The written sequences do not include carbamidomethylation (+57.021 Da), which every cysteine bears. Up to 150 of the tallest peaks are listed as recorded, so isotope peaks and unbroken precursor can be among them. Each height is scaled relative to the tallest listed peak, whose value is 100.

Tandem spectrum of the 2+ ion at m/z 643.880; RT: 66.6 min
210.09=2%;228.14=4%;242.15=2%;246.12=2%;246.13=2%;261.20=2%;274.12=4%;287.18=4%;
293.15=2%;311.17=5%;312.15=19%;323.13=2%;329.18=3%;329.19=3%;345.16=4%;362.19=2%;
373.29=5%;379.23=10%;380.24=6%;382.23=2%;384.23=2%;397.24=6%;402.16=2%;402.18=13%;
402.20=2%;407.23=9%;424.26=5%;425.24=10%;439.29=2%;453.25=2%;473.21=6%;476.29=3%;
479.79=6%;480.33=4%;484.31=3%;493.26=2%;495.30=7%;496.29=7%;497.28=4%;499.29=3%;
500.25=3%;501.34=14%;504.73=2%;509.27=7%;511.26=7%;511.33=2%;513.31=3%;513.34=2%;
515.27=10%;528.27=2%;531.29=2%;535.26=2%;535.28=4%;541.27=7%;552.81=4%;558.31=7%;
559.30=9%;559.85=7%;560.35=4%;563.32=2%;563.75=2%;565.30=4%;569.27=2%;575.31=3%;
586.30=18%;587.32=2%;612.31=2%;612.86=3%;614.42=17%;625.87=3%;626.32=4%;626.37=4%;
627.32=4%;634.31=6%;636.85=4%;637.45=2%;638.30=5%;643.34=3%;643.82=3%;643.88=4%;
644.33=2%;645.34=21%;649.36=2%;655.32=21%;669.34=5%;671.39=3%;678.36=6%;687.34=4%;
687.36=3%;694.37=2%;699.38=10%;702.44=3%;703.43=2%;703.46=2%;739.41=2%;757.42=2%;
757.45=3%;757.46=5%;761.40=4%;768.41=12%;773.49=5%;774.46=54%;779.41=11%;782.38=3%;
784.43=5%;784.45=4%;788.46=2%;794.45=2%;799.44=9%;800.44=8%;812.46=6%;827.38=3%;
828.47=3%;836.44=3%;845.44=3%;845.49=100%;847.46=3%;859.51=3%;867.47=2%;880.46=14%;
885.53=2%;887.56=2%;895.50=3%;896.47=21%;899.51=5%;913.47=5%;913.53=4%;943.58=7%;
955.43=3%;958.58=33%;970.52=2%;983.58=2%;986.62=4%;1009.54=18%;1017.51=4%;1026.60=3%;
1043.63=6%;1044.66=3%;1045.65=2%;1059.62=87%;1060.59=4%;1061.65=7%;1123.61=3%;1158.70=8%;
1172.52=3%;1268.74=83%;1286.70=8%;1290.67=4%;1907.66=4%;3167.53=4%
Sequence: QVTLACLQLIK 99%
Elemental formula: C57H103N15O16S | Theoretical neutral mass: 1285.7428 Da | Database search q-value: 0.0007 | Residues the ladder does not order: L9-K11
Peak labels:
845.49	y7
1059.62	y9
774.46	y6
958.58	y8
655.32	b6-H2O
896.47	b8-H2O
312.15	b3-NH3
1009.54	b9-H2O
614.42	y5
501.34	y4
402.18	int(CLQ)
768.41	b7-H2O
515.27	int(CLQL)
425.24	b4-NH3
1158.70	y10
495.30	b5-H2O
479.79	y8^2
311.17	b3-H2O
424.26	b4-H2O
373.29	y3
643.88	prec^2
228.14	b2
345.16	int(LAC)
274.12	int(CL)
329.18	b3
1123.61	b10-NH3
513.31	b5
828.47	y7-NH3
484.31	y4-NH3
757.42	y6-NH3
246.13	int(CL-CO)
242.15	int(LQ)

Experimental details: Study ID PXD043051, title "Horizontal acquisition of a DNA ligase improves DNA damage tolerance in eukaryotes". The sample was prepared from Adineta vaga. Sample conditions: material: whole animal soluble protein extract. enzyme=trypsin. MS instrument: timsTOF Pro.